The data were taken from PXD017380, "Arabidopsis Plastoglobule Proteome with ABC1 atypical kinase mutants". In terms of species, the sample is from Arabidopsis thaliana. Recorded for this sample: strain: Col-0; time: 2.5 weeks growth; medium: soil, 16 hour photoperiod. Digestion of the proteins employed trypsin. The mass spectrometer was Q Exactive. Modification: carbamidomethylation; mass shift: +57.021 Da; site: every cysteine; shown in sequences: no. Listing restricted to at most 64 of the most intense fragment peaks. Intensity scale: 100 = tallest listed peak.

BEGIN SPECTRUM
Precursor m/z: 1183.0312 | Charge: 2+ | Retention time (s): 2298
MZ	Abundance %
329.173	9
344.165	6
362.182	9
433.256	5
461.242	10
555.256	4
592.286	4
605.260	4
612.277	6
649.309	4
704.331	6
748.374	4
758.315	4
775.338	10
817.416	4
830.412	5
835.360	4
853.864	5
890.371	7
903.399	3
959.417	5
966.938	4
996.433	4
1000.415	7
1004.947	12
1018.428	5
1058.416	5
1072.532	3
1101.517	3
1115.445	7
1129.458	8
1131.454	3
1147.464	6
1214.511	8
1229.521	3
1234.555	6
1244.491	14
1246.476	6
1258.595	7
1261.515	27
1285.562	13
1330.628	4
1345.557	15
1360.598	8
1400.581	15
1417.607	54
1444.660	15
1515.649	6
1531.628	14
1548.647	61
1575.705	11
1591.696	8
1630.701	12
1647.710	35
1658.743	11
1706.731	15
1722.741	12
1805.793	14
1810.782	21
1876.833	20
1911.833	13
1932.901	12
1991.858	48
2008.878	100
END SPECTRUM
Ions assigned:
555.256	y5
612.277	y6
775.338	y7
890.371	y8
1018.428	y9
1147.464	y10
1261.515	y11
1360.598	y12
1417.607	y13
1548.647	y14
1647.710	y15
1911.833	y17
2008.878	y18
1004.947	y18^2
817.416	b8
1810.782	b17
758.315	y7-NH3
1000.415	y9-H2O
1129.458	y10-H2O
1244.491	y11-NH3
1400.581	y13-NH3
1531.628	y14-NH3
1630.701	y15-NH3
1991.858	y18-NH3
996.433	y18-NH3^2
461.242	internal PTYV
592.286	internal PTYVM
649.309	internal PTYVMG
Top candidate: GADIPTYVMGVNEQDYGHDVAN (secure, 99%)
Modifications: none
Formula: C101H149N27O37S
Calculated monoisotopic mass: 2364.0328 Da
Mass error: +6.3 ppm
Share of listed intensity explained: 65%
Bonds covered: 13 of 21
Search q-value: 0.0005
Residues whose order the peaks leave open: G1-I4, T6-Y7, H18-N22